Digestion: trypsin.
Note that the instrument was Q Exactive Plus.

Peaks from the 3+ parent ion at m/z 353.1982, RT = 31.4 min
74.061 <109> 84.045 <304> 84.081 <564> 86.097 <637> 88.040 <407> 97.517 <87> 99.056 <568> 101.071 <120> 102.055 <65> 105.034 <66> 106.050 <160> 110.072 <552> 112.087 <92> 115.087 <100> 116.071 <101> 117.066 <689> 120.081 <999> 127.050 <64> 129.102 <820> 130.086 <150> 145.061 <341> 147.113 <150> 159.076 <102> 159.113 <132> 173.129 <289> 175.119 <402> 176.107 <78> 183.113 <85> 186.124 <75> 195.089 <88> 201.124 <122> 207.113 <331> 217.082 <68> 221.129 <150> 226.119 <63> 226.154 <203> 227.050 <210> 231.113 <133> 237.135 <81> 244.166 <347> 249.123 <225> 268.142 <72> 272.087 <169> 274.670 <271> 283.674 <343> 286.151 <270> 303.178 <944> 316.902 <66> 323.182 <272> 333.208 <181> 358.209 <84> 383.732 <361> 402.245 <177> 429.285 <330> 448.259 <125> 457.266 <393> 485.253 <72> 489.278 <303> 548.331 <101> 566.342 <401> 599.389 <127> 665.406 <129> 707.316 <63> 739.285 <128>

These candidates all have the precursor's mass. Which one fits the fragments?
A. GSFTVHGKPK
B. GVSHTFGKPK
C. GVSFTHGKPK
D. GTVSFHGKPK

A.

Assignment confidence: very high
Explained peaks:
74.061 y1(2+)
84.081 Imm-K-NH3
110.072 Imm-H
117.066 a2
120.081 Imm-F
127.050 b2-H2O
129.102 y1-H2O
130.086 y1-NH3
145.061 b2
147.113 y1
226.154 y2-H2O
244.166 y2
283.674 y5(2+)
323.182 internal-HGK
333.208 y6(2+)
383.732 y7(2+)
429.285 y4
448.259 y8-H2O(2+)
457.266 y8(2+)
485.253 internal-FTVH
566.342 y5
665.406 y6